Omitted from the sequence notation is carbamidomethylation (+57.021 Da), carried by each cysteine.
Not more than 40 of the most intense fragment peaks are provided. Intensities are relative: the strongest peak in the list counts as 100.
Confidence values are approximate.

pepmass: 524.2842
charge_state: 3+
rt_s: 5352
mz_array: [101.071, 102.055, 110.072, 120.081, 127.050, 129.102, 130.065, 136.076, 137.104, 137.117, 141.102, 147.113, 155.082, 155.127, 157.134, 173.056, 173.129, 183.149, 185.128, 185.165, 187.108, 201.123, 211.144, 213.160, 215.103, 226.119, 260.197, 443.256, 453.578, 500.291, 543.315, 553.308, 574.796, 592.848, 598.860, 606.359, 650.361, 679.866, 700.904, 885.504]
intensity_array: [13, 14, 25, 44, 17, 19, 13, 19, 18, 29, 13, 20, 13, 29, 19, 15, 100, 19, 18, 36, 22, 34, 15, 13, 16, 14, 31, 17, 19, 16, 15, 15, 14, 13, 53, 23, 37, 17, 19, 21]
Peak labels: 102.06 immonium E, 129.10 y(1)-H2O, 147.11 y(1), 173.06 b(2), 260.20 y(2), 443.26 y(8)++, 543.32 y(10)++, 592.85 y(11)++, 650.36 y(12)++, 885.50 y(8)
Match: GDVDVSLPKVEGDLK - 99%
Modified residues: none
Share of listed intensity explained: 22%
Bonds covered: 7 of 14
From protein: Neuroblast differentiation-associated protein AHNAK (AHNAK, Q09666)
Species: Homo sapiens
Order not fixed by the main ion series: G1-D2, S6-L7, P8-D13

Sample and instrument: The sample was sourced from Homo sapiens. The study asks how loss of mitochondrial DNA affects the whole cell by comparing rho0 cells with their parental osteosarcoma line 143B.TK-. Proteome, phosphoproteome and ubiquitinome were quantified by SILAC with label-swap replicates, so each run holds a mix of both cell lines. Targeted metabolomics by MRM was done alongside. Recorded for this sample: material: cells; strain: 143B.TK- and its rho0 derivative (mixed); method: SILAC labelling, Q Exactive; silac mix: rho0 cells versus parental 143B.TK- cells. Proteolysis was carried out with trypsin. Fragmentation was carried out by HCD.